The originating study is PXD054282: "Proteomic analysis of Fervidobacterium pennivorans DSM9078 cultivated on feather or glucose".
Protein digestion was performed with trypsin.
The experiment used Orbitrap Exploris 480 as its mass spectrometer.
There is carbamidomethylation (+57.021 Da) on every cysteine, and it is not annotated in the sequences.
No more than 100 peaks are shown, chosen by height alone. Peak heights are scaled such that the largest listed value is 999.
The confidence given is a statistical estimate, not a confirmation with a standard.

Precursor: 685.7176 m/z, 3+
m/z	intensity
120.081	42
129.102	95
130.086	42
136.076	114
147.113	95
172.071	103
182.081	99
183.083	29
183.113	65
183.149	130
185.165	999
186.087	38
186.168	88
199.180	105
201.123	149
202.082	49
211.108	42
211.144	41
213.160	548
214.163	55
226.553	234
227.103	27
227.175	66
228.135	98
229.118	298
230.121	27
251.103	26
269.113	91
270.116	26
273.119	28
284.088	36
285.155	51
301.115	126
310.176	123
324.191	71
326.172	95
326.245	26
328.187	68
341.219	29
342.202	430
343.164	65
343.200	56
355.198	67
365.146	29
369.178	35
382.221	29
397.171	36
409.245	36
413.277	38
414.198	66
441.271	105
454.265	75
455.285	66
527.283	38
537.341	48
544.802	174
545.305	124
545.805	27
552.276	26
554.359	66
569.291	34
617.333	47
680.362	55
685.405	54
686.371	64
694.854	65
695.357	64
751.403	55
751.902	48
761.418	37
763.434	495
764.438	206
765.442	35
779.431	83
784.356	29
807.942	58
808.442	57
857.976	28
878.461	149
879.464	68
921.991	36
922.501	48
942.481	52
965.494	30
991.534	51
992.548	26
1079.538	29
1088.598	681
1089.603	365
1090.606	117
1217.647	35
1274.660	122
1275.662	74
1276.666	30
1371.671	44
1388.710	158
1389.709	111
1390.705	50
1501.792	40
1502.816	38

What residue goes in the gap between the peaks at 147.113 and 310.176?
gap=163.063; residue=tyrosine (Y); residue mass=163.063

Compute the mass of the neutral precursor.
The calculation (m/z − 1.00728) × 3 returns 2054.131 Da.

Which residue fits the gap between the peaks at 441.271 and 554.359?
The interval measures 113.088 and matches leucine or isoleucine (L/I), residue mass 113.084.

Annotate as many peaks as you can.
147.113 (y_1 +K); 310.176 (y_2 +Y); 409.245 (y_3 +V); 537.341 (y_4 +K); 763.434 (y_6 +PE); 382.221 (y_6²⁺); 878.461 (y_7 +D); 1088.598 (y_9 +PI); 544.802 (y_9²⁺); 1217.647 (y_10 +E); 1274.660 (y_11 +G); 1388.710 (y_12 +N); 694.854 (y_12²⁺); 1501.792 (y_13 +I); 751.403 (y_13²⁺); 807.942 (y_14²⁺ +L); 921.991 (y_16²⁺ +EV); 213.160 (b_2 +LV); 342.202 (b_3 +E); 441.271 (b_4 +V); 554.359 (b_5 +L); 129.102 (y_1-H2O); 130.086 (y_1-NH3); 1371.671 (y_12-NH3); 324.191 (b_3-H2O); 185.165 (a_2); 413.277 (a_4); 172.071 (internal-NG); 183.149 (internal-PI-CO); 199.180 (internal-LI-CO); 201.123 (internal-VE-CO); 211.108 (internal-VE-H2O); 211.144 (internal-PI); 227.103 (internal-EP); 227.175 (internal-LI); 228.135 (internal-IN); 229.118 (internal-VE); 285.155 (internal-ING); 301.115 (internal-NGE); 326.172 (internal-PID); 326.245 (internal-VLI); 328.187 (internal-VEV); 341.219 (internal-LIN); 355.198 (internal-PEK); 414.198 (internal-INGE); 454.265 (internal-PEKV); 455.285 (internal-EVLI); 617.333 (internal-PEKVY); 680.362 (internal-PIDPEK); 136.076 (imm. Y); 186.168 (a_2 isotope); 214.163 (b_2 isotope); 230.121 (internal-VE isotope); 545.305 (y_9²⁺ isotope); 545.805 (y_9²⁺ 2nd isotope); 695.357 (y_12²⁺ isotope); 751.902 (y_13²⁺ isotope); 764.438 (y_6 isotope); 765.442 (y_6 2nd isotope); 808.442 (y_14²⁺ isotope); 879.464 (y_7 isotope); 1089.603 (y_9 isotope); 1090.606 (y_9 2nd isotope); 1275.662 (y_11 isotope); 1276.666 (y_11 2nd isotope); 1389.709 (y_12 isotope); 1390.705 (y_12 2nd isotope)

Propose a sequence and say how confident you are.
LVEVLINGEPIDPEKVYK, secure, 99%

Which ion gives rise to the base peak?
The peak at m/z 185.165 is assigned to a_2, which represents the first 2 residues (LV), charge 1+, minus CO.

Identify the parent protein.
5'-nucleotidase/2',3'-cyclic phosphodiesterase-like hydrolase (Ferpe_0915, H9UBY3), residues 434 to 451.

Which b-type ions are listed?
b2, b3, b4 and b5.